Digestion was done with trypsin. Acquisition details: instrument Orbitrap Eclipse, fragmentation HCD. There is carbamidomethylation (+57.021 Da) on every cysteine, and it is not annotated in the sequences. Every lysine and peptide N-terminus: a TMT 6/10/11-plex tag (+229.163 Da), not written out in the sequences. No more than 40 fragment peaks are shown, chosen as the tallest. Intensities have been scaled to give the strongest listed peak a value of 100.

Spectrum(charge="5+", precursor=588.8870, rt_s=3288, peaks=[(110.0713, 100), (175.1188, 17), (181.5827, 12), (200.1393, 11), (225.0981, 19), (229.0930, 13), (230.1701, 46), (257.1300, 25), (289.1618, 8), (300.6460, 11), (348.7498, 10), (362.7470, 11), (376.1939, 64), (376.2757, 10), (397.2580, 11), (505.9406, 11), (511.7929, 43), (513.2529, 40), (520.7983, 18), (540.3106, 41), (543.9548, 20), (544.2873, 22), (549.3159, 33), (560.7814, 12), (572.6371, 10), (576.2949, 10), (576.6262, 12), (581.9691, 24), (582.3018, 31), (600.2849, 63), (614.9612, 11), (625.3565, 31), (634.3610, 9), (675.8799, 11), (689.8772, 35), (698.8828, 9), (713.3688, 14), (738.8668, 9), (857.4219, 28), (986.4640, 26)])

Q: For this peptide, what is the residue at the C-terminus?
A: Arginine (R).

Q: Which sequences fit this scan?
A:
1) KHS(ph)NDINEHNNIEGSLSHSNR (prob. 0.99)

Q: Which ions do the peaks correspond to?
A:
175.1188  y1
289.1618  y2
376.1939  y3
513.2529  y4
257.1300  y4²⁺
600.2849  y5
300.6460  y5²⁺
713.3688  y6
857.4219  y8
986.4640  y9
362.7470  b2²⁺
560.7814  b5²⁺
738.8668  b8²⁺
397.2580  b3-H3PO4²⁺
511.7929  b5-H3PO4²⁺
625.3565  b7-H3PO4²⁺
689.8772  b8-H3PO4²⁺
225.0981  internal-SH
229.0930  internal-NN
110.0713  immonium H
230.1701  tag ion

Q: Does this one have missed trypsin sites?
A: Missed after K1; count 1.

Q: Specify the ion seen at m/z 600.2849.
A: m/z 600.2849 is labelled y5, which refers to the last 5 residues (SHSNR), charge 1+.

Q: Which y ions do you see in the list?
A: y1, y2, y3, y4, y5, y6, y8 and y9.

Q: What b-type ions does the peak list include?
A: b2, b5 and b8.